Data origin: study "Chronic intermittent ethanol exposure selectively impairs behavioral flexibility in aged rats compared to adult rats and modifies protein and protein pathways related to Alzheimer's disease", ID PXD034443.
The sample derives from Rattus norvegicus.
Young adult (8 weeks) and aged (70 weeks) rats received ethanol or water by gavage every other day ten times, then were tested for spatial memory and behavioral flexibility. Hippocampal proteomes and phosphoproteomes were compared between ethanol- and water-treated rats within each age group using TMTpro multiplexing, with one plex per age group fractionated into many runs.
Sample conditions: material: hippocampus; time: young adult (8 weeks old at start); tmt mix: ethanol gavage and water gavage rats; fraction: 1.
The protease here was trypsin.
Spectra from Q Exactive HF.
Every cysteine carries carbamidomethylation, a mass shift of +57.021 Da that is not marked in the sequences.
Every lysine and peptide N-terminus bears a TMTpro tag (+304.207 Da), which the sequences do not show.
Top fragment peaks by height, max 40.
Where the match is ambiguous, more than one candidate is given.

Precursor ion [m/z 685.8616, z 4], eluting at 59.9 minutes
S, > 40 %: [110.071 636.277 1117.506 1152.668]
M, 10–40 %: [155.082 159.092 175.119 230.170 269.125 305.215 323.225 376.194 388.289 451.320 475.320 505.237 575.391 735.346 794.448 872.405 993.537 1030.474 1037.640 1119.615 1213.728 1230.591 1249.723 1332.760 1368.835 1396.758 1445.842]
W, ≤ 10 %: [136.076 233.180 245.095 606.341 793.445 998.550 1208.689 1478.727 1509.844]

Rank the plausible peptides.
SVDKDPM(ox)LLSGTHVMEGSGR
Reliability: 99%

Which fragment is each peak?
ion	m/z
imm H	110.07
y1	175.12
tag ion	305.22
y4	376.19
y5	505.24
b3	606.34
y6	636.28
y7	735.35
y8	872.41
y10	1030.47
y11	1117.51
y12	1230.59

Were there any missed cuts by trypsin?
1, after K4.